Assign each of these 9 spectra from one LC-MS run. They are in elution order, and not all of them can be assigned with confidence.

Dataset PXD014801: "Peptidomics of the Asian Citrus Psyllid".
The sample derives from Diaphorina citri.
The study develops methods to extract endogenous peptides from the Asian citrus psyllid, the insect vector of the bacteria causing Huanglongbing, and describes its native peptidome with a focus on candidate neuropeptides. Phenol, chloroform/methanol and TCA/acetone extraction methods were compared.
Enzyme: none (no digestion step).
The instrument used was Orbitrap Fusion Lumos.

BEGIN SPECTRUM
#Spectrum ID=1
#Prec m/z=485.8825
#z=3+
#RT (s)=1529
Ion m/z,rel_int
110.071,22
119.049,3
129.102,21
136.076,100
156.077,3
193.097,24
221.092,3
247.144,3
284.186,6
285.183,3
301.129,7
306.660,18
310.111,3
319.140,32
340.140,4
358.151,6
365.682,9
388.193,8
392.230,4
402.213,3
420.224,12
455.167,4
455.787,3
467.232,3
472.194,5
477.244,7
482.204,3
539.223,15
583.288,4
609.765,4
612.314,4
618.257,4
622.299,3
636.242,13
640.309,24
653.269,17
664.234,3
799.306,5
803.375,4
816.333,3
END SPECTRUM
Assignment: GYKAGYYNGYHY (confident, 99%)
Calculated monoisotopic mass: 1454.6255 Da; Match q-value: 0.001; Source protein: Prisilkin-39-like (LOC103518540, A0A1S3DIT0); Order taken from the database: G1-Y2, K3-A4, H11-Y12
Peak annotations:
- 136.076: immonium Y
- 319.140: y2
- 193.097: a2
- 640.309: b6
- 110.071: immonium H
- 653.269: y5
- 539.223: y4
- 636.242: y5-NH3
- 420.224: b4
- 477.244: b5
- 301.129: y2-H2O
- 358.151: internal GYH
- 799.306: y6-NH3
- 472.194: internal NGYH
- 392.230: a4
- 612.314: a6
- 803.375: b7
- 609.765: y10-NH3^2
- 816.333: y6
- 221.092: b2
- 482.204: y3
- 402.213: b4-H2O
- 622.299: b6-H2O

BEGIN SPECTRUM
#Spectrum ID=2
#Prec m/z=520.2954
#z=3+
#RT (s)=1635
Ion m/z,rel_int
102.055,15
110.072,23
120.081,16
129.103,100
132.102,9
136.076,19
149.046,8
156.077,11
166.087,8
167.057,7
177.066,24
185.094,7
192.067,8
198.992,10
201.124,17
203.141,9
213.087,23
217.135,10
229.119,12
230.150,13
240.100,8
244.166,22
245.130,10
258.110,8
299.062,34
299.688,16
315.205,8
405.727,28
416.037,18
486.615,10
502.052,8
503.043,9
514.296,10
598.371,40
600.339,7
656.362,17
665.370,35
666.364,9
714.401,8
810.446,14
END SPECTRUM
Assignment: TKEQIEEEKKIAL (fairly confident, 90%)
Calculated monoisotopic mass: 1557.8614 Da; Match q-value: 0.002; Order taken from the database: E3-I5, E6-I11
Peak annotations:
- 665.370: y11^2
- 656.362: y11-H2O^2
- 102.055: immonium E
- 230.150: b2
- 486.615: y12^3
- 514.296: precursor-H2O^3
- 132.102: y1
- 203.141: y2
- 714.401: b12^2
- 600.339: b5

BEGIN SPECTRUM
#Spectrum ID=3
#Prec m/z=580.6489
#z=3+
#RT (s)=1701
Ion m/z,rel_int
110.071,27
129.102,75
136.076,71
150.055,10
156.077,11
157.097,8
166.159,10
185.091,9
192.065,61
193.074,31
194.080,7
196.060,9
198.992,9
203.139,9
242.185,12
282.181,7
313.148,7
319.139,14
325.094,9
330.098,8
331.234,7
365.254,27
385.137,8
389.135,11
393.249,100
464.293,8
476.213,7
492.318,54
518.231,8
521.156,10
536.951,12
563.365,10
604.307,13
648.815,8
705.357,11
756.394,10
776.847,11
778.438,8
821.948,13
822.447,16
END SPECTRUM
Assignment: PSGSYKAKYDAQLKAL (fairly confident, 90%)
Calculated monoisotopic mass: 1738.9254 Da; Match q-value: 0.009; Order taken from the database: G3-Q12, A15-L16
Peak annotations:
- 136.076: immonium Y
- 822.447: y15^2 M+1
- 821.948: y15^2
- 705.357: b13^2
- 203.139: y2
- 185.091: b2
- 157.097: a2
- 648.815: b12^2
- 331.234: y3

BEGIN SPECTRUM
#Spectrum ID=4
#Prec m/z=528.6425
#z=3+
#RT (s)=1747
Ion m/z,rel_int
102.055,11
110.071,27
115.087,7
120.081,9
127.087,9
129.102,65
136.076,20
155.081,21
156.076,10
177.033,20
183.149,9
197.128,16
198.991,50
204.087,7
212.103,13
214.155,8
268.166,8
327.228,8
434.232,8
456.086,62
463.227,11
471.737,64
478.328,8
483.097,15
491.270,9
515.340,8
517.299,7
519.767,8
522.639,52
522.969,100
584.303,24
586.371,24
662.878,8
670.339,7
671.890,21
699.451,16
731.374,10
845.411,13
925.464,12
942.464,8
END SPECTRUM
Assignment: QIEEEKKIALNIR (fairly confident, 90%)
Calculated monoisotopic mass: 1582.9043 Da; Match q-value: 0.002; Order taken from the database: Q1-I2, L10-R13
Peak annotations:
- 522.969: precursor-NH3^3
- 522.639: precursor-H2O^3
- 586.371: y5
- 671.890: y11^2
- 699.451: y6
- 102.055: immonium E
- 491.270: b8-NH3^2
- 478.328: y8^2
- 214.155: a2
- 434.232: b7-H2O^2
- 515.340: y4
- 662.878: y11-H2O^2

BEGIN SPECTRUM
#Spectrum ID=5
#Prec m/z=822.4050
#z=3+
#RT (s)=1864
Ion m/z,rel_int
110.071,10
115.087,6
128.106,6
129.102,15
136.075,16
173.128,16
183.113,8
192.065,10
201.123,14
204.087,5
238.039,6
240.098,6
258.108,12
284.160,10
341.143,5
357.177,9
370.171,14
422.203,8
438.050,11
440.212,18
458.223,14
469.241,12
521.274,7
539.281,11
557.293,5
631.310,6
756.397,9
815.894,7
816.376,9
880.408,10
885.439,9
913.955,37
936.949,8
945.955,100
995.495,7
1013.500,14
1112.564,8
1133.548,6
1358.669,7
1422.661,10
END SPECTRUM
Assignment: VTTSSVPGSQVYM[Oxidation]VQETRTHEI (fairly confident, 90%)
Calculated monoisotopic mass: 2464.1904 Da; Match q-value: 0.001; Source protein: Paramyosin, long form (LOC103508718, A0A3Q0IRX6); Order taken from the database: V1-T2, T3-S5, P7-V11, Y12-M13, T17-I22
Peak annotations:
- 945.955: y16^2
- 913.955: y16-CH4SO^2
- 136.075: immonium Y
- 173.128: a2
- 370.171: internal PGSQ
- 1013.500: y8
- 201.123: b2
- 458.223: b5-H2O
- 469.241: internal PGSQV
- 258.108: internal QE
- 284.160: b3-H2O
- 110.071: immonium H
- 1422.661: y11
- 885.439: y7
- 756.397: y6
- 357.177: internal VQE
- 1112.564: y9
- 936.949: y16-H2O^2
- 183.113: b2-H2O
- 1358.669: y11-CH4SO
- 995.495: y17^2
- 240.098: internal QE-H2O
- 557.293: b6-H2O

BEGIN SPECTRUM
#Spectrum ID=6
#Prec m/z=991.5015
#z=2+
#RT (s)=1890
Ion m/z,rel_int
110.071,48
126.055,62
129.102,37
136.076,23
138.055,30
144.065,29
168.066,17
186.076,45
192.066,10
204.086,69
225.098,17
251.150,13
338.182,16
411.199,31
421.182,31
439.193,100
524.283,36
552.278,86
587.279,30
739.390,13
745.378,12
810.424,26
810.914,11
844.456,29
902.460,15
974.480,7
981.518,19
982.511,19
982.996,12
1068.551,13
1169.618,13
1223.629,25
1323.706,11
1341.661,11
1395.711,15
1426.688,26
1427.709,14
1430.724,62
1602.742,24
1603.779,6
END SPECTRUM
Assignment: DVSHLPGIKDAYVHSTTAA (tentative, 60%)
Peak annotations:
- 439.193: b4
- 552.278: b5
- 1430.724: y14
- 110.071: immonium H
- 524.283: a5
- 411.199: a4
- 421.182: b4-H2O
- 587.279: y6
- 136.076: immonium Y
- 225.098: internal SH
- 338.182: internal SHL
- 902.460: b17-H2O^2
- 1395.711: b13
- 251.150: internal HL
- 982.996: precursor-NH3^2

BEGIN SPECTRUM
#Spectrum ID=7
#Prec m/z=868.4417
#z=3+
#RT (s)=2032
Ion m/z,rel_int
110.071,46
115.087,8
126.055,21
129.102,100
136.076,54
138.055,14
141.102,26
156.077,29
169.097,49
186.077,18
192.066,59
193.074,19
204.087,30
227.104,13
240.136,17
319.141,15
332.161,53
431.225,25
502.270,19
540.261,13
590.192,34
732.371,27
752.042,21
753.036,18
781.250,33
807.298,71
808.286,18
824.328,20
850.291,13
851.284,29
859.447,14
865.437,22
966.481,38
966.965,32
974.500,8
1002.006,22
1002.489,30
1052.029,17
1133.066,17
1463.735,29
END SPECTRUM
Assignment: VAPAYVAPAYHPPAYVAPAYSKYH (fairly confident, 90%)
Calculated monoisotopic mass: 2602.3009 Da; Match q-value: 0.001; Source protein: Uncharacterized protein LOC103515362 (LOC103515362, A0A1S3DBS1); Order taken from the database: V1-A4, P8-H11, P12-A17, P18-K22
Peak annotations:
- 136.076: immonium Y
- 332.161: internal PAY
- 110.071: immonium H
- 966.481: y17^2
- 1463.735: y13
- 156.077: y1
- 732.371: y13^2
- 1002.006: y18^2
- 865.437: y7
- 502.270: b5
- 1133.066: y20^2
- 240.136: internal APA
- 319.141: y2

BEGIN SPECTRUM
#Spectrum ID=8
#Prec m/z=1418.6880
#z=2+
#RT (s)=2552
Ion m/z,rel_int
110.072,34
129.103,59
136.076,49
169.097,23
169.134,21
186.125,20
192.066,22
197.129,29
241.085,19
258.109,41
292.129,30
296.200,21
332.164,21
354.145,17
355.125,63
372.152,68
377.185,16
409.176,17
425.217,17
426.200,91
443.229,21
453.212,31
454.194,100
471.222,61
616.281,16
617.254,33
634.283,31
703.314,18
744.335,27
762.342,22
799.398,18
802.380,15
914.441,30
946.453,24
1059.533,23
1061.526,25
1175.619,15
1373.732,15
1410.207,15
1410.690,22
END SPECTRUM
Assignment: QENVYQPNSAFADVVIFHQNKQYP (fairly confident, 90%)
Calculated monoisotopic mass: 2835.3616 Da; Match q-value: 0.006; Order taken from the database: Q1-E2, P7-I16, H18-P24
Peak annotations:
- 454.194: b4-NH3
- 372.152: b3
- 355.125: b3-NH3
- 471.222: b4
- 136.076: immonium Y
- 258.109: b2
- 110.072: immonium H
- 617.254: b5-NH3
- 634.283: b5
- 453.212: b4-H2O
- 914.441: y7
- 292.129: internal YQ
- 744.335: b6-H2O
- 1061.526: y8
- 762.342: b6
- 241.085: b2-NH3
- 354.145: b3-H2O
- 377.185: internal NVY

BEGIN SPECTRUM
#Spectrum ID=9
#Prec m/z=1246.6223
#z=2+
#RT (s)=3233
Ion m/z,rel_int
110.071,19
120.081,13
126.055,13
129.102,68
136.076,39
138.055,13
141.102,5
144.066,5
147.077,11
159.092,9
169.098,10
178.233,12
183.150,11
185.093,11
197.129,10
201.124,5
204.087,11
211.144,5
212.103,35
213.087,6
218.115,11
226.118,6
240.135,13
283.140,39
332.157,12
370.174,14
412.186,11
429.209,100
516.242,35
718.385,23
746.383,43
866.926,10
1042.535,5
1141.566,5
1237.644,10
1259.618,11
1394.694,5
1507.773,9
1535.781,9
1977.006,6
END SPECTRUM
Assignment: ERYPSIPWTEYINTILSPNAQ (fairly confident, 90%)
Calculated monoisotopic mass: 2491.2383 Da; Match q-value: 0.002; Order taken from the database: E1-I6, P7-E10, Y11-L16
Peak annotations:
- 429.209: y4
- 746.383: b6
- 283.140: internal PNA
- 136.076: immonium Y
- 212.103: internal PN
- 516.242: y5
- 718.385: a6
- 370.174: internal SPNA
- 332.157: y3
- 218.115: y2
- 183.150: internal IP-CO
- 412.186: y4-NH3
- 1259.618: b10
- 147.077: y1
- 185.093: internal PS
- 866.926: b14-H2O^2
- 159.092: immonium W
- 1977.006: b16
- 211.144: internal IP
- 201.124: internal SI